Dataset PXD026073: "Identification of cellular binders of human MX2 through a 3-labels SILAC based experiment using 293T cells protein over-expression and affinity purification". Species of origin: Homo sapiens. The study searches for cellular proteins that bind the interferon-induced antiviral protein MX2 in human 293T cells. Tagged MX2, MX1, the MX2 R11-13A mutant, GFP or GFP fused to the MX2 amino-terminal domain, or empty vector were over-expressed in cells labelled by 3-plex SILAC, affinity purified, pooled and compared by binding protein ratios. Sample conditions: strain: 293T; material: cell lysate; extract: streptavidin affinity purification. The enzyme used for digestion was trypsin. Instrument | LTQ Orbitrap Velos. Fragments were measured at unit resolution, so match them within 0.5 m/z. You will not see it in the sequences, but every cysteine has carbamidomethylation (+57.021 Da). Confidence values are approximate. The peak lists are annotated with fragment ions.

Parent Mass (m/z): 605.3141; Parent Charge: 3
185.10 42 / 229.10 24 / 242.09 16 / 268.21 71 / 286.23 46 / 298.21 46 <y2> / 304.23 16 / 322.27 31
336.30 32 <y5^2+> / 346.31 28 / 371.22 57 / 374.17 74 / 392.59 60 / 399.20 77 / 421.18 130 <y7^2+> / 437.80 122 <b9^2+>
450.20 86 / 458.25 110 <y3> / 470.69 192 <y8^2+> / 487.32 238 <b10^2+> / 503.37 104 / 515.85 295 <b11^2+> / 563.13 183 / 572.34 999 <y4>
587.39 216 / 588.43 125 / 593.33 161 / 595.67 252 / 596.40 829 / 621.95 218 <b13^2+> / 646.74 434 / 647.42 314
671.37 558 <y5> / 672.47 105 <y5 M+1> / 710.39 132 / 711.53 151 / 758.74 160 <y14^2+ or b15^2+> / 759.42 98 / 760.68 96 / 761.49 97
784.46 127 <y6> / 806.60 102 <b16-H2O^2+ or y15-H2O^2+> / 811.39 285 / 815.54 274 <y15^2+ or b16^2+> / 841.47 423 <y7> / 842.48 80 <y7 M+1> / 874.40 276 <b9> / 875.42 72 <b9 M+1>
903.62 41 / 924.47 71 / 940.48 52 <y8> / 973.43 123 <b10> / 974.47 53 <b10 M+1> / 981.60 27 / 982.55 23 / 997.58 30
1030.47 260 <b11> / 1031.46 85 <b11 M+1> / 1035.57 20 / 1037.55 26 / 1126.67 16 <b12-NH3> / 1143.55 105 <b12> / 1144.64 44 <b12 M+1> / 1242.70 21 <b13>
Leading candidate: AINCATSGVVGLVNCLR(+10) - 0.99
Modified residues: a heavy SILAC label on R17 | Theoretical neutral mass: 1812.9214 Da | Error: -0.5 ppm | Explained intensity: 55% | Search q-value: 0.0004 | Source protein: Fatty acid synthase (FASN, P49327) | Protein positions: 1445-1461